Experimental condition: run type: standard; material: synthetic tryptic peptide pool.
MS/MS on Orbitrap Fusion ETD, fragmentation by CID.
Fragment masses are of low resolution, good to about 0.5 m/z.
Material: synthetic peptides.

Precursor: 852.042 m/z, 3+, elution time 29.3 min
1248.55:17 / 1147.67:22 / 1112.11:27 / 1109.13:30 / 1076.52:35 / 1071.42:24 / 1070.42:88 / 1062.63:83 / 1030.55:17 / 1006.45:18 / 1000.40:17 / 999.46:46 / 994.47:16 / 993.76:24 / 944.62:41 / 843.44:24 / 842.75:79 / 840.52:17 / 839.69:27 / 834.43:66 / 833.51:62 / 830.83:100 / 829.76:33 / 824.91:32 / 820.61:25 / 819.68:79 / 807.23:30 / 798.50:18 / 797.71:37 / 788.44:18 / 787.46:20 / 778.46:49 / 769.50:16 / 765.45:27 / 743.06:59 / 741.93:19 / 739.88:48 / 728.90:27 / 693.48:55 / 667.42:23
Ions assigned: {"y_8": 999.46, "y_9": 1070.42, "y_16++": 944.62, "y_17++": 993.76, "y_18++": 1062.63, "y_19++": 1112.11, "y_19+++": 741.93, "y_20++": 1147.67, "y_20+++": 765.45, "b_6": 667.42, "b_9": 1076.52, "b_11": 1248.55, "b_12++": 693.48, "b_13++": 743.06, "b_14++": 778.46, "b_15++": 807.23, "b_20++": 1109.13, "b_14-H2O++": 769.50, "y_13++ or b_20+++": 739.88, "y_8 isotope": 1000.40, "y_9 isotope": 1071.42}
Proposed peptide: YPAVHVYMDGDHVAGEQM[Oxidation]AEYR [very strong, 99%]
PTMs: oxidation on M18 | Calculated monoisotopic mass: 2553.1053 Da | Intensity explained: 52% | Bond coverage: 12 of 21 | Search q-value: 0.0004 | Precursor neutral mass: 2553.104 Da | Residues whose order the peaks leave open: Y1-P2, Y7-D9, G10-D11, E16-E20, Y21-R22